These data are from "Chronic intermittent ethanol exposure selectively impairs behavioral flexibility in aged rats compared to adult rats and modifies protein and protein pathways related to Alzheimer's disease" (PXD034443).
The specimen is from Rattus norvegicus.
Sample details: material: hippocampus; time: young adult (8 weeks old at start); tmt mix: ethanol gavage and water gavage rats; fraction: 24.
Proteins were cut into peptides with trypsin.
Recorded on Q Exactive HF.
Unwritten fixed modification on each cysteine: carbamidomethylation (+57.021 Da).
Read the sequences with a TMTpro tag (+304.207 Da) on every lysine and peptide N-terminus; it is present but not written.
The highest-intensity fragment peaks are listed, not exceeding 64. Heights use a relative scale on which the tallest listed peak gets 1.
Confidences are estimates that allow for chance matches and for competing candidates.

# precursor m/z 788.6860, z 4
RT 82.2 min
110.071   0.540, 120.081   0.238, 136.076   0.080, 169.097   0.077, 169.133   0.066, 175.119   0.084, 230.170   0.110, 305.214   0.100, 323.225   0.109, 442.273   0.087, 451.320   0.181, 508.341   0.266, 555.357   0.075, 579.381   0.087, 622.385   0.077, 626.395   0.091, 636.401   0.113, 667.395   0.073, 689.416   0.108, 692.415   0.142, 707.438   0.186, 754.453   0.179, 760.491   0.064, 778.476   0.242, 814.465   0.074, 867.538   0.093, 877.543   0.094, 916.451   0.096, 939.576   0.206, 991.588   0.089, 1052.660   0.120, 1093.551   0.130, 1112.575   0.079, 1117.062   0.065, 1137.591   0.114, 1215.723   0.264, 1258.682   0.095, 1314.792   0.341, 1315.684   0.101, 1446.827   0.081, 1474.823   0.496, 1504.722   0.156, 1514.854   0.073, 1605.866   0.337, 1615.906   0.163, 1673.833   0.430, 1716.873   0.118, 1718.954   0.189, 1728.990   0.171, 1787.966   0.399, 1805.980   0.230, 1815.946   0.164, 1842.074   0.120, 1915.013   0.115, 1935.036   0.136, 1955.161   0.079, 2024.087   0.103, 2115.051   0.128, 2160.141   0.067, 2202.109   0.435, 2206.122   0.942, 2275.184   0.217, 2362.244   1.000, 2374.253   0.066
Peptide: KSDIYVCMISFAHNVAAQGK
Confidence in the match: almost certain
Other candidates: none close
Cleavages seen: 16 of 19
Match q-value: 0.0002
Protein: Rab GDP dissociation inhibitor beta (Gdi2, P50399)
Position in protein: 329-348
Species: Rattus norvegicus
Measured neutral mass: 3150.715 Da
Stretches of unproven order: K1-D3, F11-A12
Annotated peaks: imm. H = 110.07 | imm. F = 120.08 | imm. Y = 136.08 | intact tag = 305.21 | y1 = 451.32 | y2 = 508.34 | y3 = 636.40 | y4 = 707.44 | y5 = 778.48 | y6 = 877.54 | b3 = 939.58 | y7 = 991.59 | b4 = 1052.66 | b5 = 1215.72 | b6 = 1314.79 | a7 = 1446.83 | b7 = 1474.82 | b8 = 1605.87 | b9 = 1718.95 | b10-H2O = 1787.97 | b10 = 1805.98 | b11-H2O = 1935.04 | b12 = 2024.09 | b14 = 2275.18 | b15 = 2374.25